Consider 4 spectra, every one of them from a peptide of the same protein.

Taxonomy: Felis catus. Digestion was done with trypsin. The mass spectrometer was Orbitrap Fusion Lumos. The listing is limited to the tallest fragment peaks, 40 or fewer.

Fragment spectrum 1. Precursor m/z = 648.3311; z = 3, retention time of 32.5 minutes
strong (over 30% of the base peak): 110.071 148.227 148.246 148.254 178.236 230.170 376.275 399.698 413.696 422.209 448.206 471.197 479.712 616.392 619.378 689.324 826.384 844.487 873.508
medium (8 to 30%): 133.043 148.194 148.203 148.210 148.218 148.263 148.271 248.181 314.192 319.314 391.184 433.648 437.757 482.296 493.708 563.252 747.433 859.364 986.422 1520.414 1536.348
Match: (tmt)-C(cam)ANNHC(cam)IPQGWK(tmt)
Estimated probability: 0.99
Also possible: none
Fragment matches: 376.275 (y1), 619.378 (y3), 747.433 (y4), 844.487 (y5), 689.324 (b4), 826.384 (b5), 413.696 (b5 2+), 986.422 (b6), 493.708 (b6 2+), 110.071 (Imm-H), 133.043 (Imm-C(cam)), 230.170 (whole tag)

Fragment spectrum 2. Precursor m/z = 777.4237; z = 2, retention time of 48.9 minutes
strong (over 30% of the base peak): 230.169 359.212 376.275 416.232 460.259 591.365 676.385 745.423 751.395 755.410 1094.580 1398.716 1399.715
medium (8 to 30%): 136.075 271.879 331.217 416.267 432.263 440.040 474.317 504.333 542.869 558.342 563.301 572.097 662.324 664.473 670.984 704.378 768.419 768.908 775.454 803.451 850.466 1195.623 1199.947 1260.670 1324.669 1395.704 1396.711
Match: (tmt)-ETPFVC(cam)SQK(tmt)
Estimated probability: 0.99
Also possible: none
Fragment matches: 376.275 (y1), 504.333 (y2), 591.365 (y3), 751.395 (y4), 850.466 (y5), 1094.580 (y7), 1195.623 (y8), 359.212 (b1), 460.259 (b2), 704.378 (b4), 803.451 (b5), 331.217 (a1), 432.263 (a2), 676.385 (a4), 775.454 (a5), 768.419 (prec-H2O 2+), 768.908 (prec-NH3 2+), 230.169 (whole tag)

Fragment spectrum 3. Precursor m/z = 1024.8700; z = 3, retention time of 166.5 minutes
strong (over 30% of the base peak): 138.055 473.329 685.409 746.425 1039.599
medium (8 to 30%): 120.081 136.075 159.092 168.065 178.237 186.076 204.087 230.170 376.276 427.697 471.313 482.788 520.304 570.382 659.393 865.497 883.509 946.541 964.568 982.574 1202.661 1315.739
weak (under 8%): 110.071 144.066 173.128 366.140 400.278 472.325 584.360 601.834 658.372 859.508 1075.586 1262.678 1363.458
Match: (tmt)-GIAVDPTVGYLFFSDWESLSGEPK(tmt)
Estimated probability: 0.99
Also possible: none
Fragment matches: 376.276 (y1), 473.329 (y2), 659.393 (y4), 746.425 (y5), 859.508 (y6), 946.541 (y7), 1075.586 (y8), 400.278 (b2), 471.313 (b3), 570.382 (b4), 685.409 (b5), 883.509 (b7), 982.574 (b8), 1039.599 (b9), 1202.661 (b10), 1315.739 (b11), 584.360 (y3-H2O), 865.497 (b7-H2O), 964.568 (b8-H2O), 120.081 (Imm-F), 136.075 (Imm-Y), 159.092 (Imm-W), 230.170 (whole tag)

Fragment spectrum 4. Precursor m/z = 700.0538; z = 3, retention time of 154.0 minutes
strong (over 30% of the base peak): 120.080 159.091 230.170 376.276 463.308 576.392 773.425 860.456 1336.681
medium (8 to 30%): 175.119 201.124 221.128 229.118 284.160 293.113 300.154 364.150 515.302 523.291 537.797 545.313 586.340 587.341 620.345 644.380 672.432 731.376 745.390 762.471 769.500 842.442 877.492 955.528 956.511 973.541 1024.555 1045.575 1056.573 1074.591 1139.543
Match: (tmt)-VESVESLTFDWISK(tmt)
Estimated probability: 0.99
Also possible: none
Fragment matches: 376.276 (y1), 463.308 (y2), 576.392 (y3), 762.471 (y4), 877.492 (y5), 545.313 (b3), 644.380 (b4), 773.425 (b5), 860.456 (b6), 973.541 (b7), 1074.591 (b8), 1336.681 (b10), 842.442 (b6-H2O), 955.528 (b7-H2O), 1056.573 (b8-H2O), 201.124 (internal-SL), 229.118 (internal-VE), 364.150 (internal-TFD), 120.080 (Imm-F), 159.091 (Imm-W), 230.170 (whole tag)

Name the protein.
EGF-like domain-containing protein (LRP2, A0ABI8A380).